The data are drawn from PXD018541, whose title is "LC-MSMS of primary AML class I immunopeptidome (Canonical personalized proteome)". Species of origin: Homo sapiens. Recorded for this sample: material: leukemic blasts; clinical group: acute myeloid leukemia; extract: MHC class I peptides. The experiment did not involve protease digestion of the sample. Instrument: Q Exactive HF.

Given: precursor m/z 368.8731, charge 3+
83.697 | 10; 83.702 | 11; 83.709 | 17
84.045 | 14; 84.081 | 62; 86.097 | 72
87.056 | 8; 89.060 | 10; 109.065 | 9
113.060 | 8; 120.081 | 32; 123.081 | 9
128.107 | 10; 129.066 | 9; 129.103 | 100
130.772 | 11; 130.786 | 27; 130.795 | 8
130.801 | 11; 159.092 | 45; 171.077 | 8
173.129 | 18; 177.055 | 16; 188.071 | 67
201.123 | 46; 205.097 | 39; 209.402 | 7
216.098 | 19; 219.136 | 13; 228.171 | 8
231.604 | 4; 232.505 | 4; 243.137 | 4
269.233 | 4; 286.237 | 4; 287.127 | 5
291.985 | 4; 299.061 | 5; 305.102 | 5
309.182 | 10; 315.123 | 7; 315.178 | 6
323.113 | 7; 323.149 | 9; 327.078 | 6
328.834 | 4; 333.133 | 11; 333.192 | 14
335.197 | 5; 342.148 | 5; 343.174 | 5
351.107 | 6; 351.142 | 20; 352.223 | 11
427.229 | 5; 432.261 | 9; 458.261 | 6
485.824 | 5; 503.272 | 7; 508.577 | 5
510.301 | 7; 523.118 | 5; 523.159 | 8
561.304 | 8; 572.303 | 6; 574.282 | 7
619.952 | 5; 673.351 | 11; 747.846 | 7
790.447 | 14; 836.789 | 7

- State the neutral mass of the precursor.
  Result 1103.597 Da; calc: (m/z − 1.00728) × 3.

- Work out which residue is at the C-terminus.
  Tryptophan, i.e. W.

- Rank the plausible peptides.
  {"VTNTKEVKW": "almost certain, 98%"}

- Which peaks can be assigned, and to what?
  y1 at 205.097; y2 at 333.192; y3 at 432.261; y4 at 561.304; y6 at 790.447; y8++ at 503.272; b2 at 201.123; b6 at 673.351; a2 at 173.129; int(TKEV) at 458.261; imm. E-H2O at 84.045; imm. K-NH3 at 84.081; imm. N at 87.056; imm. W at 159.092

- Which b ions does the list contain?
  b2 and b6.

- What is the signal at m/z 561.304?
  Ion: y4. m/z: 561.304. Corresponds to the last 4 residues (EVKW), charge 1+.

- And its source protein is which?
  Phosphatidylinositol N-acetylglucosaminyltransferase subunit C (PIGC, Q92535), residues 6 to 14.